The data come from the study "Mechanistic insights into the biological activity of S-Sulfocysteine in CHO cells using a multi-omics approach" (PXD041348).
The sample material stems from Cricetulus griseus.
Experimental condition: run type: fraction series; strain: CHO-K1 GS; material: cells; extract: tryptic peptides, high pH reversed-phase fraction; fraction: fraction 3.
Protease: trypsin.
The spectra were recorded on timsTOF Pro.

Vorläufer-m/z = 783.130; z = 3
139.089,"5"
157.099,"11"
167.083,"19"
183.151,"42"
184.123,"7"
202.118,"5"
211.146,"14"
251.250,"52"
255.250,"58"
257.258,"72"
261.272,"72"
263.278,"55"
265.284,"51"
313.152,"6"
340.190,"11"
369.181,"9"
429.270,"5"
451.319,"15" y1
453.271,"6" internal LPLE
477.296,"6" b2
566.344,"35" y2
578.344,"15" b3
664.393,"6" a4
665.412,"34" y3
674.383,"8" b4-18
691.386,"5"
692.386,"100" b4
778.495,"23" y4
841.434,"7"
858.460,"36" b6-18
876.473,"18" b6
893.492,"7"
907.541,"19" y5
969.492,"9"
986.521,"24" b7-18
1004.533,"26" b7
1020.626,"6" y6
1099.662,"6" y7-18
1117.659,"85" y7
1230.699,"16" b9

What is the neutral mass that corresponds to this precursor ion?
That works out to 2346.368 Da: (m/z − 1.00728) × 3.

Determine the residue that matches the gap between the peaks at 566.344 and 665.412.
The spacing comes out at 99.068. That corresponds to valine (V), residue mass 99.068.

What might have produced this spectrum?
(tmtpro)-ATTNPSQLLPLELVDK(tmtpro) (0.99)

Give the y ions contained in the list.
y1, y2, y3, y4, y5, y6 and y7.

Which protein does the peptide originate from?
U6 snRNA-associated Sm-like protein LSm5 (Lsm5, A0A8C2M8J4), residues 5 to 20.

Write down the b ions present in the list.
b2, b3, b4, b6, b7 and b9.